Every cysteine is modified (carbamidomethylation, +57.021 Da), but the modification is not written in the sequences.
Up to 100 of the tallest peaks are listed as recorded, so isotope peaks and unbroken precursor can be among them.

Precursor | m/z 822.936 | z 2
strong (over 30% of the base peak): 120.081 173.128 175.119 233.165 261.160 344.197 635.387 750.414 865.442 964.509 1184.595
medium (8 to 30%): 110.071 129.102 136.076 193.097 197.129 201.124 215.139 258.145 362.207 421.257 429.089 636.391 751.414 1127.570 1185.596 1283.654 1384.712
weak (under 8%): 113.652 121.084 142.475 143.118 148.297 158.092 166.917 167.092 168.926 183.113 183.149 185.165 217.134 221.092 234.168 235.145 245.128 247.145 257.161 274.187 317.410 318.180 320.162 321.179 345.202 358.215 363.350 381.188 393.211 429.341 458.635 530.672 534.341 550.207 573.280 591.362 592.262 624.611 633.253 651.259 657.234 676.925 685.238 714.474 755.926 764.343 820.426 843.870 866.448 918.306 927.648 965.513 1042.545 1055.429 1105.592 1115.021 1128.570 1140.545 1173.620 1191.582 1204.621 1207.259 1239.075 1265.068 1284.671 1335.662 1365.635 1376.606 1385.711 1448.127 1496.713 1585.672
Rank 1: FITVGYVDDTLFVR
Probability: 0.99
Molecular formula: C78H117N17O22
Monoisotopic mass: 1643.8559 Da
Explained intensity: 80%
Bond coverage: 12 of 13
Ions assigned:
Imm-F 120.081
Imm-F M+1 121.084
Imm-Y 136.076
y1-NH3 158.092
internal TV-CO 173.128
y1 175.119
internal TV-H2O 183.113
internal GY-CO 193.097
internal IT-H2O 197.129
internal TV 201.124
internal IT 215.139
internal GY 221.092
a2 233.165
a2 M+1 234.168
internal FV 247.145
y2-NH3 257.161
internal TVG 258.145
b2 261.160
y2 274.187
internal VGY 320.162
b3-H2O 344.197
b3-H2O M+1 345.202
b3 362.207
y3 421.257
y4 534.341
y5 635.387
y5 M+1 636.391
y6 750.414
y6 M+1 751.414
y7 865.442
y7 M+1 866.448
y8 964.509
y8 M+1 965.513
y9 1127.570
y9 M+1 1128.570
y10 1184.595
y10 M+1 1185.596
y11 1283.654
y12 1384.712
y12 M+1 1385.711

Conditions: This sample is of Homo sapiens origin. Experimental condition: clinical group: histologically normal; time: adult; material: platelets; extract: SDS-PAGE gel protein fractionation; method: gel fractionation, LTQ Orbitrap Velos; fraction: 21. Fragmentation used: HCD.